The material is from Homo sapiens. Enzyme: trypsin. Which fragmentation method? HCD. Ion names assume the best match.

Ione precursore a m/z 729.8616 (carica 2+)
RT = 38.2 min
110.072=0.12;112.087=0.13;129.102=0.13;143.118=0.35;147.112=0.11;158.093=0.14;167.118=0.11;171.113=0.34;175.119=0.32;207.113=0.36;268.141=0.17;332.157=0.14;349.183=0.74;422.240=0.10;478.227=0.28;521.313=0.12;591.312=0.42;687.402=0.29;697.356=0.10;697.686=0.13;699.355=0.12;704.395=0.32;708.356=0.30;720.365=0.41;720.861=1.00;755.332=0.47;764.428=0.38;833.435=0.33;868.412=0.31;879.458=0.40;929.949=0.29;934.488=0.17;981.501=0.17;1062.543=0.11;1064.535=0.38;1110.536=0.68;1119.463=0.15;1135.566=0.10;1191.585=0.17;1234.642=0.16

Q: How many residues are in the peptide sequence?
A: 12 amino acid residues.

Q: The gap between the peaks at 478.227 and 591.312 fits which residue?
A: Gap 113.085: leucine or isoleucine (L/I), residue mass 113.084.

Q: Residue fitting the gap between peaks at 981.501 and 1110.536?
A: The observed gap, 129.035, agrees with the residue mass of glutamate (E), 129.043.

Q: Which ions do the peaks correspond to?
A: 720.861: precursor-H2O^2, 349.183: y3, 1110.536: b9, 755.332: b6, 591.312: y5, 833.435: y7, 175.119: y1, 704.395: y6, 868.412: b7, 478.227: y4, 934.488: y8, 1191.585: y10, 268.141: b2, 981.501: b8, 158.093: y1-NH3, 332.157: y3-NH3, 112.087: immonium R-NH3, 1062.543: y9

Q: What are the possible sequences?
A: [Gln->pyro-Glu]-QREQTEILESSR, 99%

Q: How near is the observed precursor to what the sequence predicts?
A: The deviation from the calculated m/z of 729.8628 is -1.6 ppm.